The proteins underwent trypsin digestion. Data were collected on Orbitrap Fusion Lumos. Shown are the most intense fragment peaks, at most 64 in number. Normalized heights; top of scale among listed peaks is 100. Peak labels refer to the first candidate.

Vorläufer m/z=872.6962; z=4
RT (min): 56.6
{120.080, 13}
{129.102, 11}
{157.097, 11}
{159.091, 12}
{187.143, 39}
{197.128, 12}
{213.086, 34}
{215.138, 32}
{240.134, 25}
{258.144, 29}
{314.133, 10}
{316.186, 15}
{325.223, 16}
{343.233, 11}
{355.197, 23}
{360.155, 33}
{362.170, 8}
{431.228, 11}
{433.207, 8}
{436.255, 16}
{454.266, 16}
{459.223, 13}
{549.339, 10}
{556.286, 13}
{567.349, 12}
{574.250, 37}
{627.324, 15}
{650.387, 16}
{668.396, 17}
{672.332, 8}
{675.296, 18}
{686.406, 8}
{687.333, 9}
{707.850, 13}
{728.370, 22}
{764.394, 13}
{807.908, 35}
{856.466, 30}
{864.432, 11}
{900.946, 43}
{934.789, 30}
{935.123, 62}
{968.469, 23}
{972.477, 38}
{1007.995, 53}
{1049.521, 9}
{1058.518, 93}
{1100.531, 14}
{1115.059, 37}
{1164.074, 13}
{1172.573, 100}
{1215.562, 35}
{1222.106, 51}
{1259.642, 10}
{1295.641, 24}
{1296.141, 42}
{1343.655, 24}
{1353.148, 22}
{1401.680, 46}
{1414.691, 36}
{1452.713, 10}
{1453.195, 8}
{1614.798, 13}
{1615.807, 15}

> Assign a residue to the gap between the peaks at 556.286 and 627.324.
The peaks are 71.038 apart, matching alanine (A) with residue mass 71.037.

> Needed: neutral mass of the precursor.
Take the m/z, subtract 1.00728, multiply what remains by 4, and you get 3486.756 Da.

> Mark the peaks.
ion	m/z
y4	556.29
y5	627.32
y6	728.37
y7	856.47
y9	1100.53
y10	1215.56
y11	1343.66
y11^2	672.33
y12	1414.69
y12^2	707.85
y13^2	764.39
y14	1614.80
y14^2	807.91
y15^2	900.95
y16^2	972.48
y17^2	1008.00
y18^2	1058.52
y19^2	1115.06
y20^2	1172.57
y21^2	1222.11
y22^2	1295.64
y23^2	1353.15
y24^2	1401.68
y24^3	934.79
y25^3	968.47
y28^2	1615.81
b2	157.10
b3	258.14
b7	686.41
b12	1259.64
y18-H2O^2	1049.52
b3-H2O	240.13
b5-H2O	454.27
b6-H2O	567.35
b7-H2O	668.40
a2	129.10
internal TL-CO	187.14
internal TL-H2O	197.13
internal PD	213.09
internal TL	215.14
internal TPD	314.13
internal TLT	316.19
internal PDF	360.16
internal DFV	362.17
internal PDFV	459.22
internal PDFVD	574.25
internal PDFVDI	687.33
imm. F	120.08
imm. W	159.09
y24^3 iso1	935.12
y22^2 iso1	1296.14

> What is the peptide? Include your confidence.
VGTLTLTPDFVDITAE(me)WSIAKDEDKTAAFYR [90%]

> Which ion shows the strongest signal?
Identity of m/z 1172.573: y20^2 - the last 20 residues (DITAEWSIAKDEDKTAAFYR), charge 2+.